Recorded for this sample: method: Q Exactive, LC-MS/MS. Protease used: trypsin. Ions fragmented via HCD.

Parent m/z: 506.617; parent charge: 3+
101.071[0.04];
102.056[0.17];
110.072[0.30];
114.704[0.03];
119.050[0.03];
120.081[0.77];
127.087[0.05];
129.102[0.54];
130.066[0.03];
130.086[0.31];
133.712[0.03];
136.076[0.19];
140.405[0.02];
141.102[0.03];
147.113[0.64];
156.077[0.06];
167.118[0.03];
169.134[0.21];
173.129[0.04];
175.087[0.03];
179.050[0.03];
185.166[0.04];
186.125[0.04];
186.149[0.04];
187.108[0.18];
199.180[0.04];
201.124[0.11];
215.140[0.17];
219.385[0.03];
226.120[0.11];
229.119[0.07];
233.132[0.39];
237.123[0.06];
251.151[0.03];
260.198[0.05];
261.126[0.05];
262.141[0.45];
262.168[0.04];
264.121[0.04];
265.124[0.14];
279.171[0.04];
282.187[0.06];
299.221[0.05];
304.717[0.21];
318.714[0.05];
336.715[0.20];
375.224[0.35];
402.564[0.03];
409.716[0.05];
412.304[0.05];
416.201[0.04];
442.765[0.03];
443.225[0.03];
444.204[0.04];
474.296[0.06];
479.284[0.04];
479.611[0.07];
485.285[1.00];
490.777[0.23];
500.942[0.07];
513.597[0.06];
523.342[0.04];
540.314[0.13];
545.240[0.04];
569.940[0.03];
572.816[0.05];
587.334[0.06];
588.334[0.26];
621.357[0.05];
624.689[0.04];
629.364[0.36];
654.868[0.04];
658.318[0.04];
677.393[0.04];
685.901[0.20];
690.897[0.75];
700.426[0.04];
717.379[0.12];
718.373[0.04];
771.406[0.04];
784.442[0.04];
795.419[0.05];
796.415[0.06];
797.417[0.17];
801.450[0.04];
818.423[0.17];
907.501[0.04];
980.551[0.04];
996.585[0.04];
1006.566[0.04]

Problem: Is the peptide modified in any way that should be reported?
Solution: Yes, the peptide has oxidation on M1.

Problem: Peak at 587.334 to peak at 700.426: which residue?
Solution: The spacing comes out at 113.092. That corresponds to leucine or isoleucine (L/I), residue mass 113.084.

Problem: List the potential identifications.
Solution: M(+15.99)LLRGITENVLDK, probability 0.99

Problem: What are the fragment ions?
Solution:
102.056	E immonium
129.102	y1-H2O
130.086	y1-NH3
147.113	y1
233.132	a2
261.126	b2
262.141	y2
375.224	y3
409.716	y7++
474.296	y4
485.285	parent-CH4SO+++
500.942	parent-NH3+++
572.816	y10++
587.334	b5
588.334	y5
629.364	y11++
677.393	y12-NH3++
685.901	y12++
700.426	b6
717.379	y6
784.442	b7-NH3
818.423	y7
980.551	b9-CH4SO

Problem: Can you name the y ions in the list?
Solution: y1, y2, y3, y4, y5, y6, y7, y10, y11 and y12.

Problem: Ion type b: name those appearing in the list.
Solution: b2, b5 and b6.

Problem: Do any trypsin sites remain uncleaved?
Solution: Yes, 1: after R4.

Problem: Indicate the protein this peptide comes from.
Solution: N-acetyltaurine hydrolase (PTER, Q96BW5), residues 324 to 336.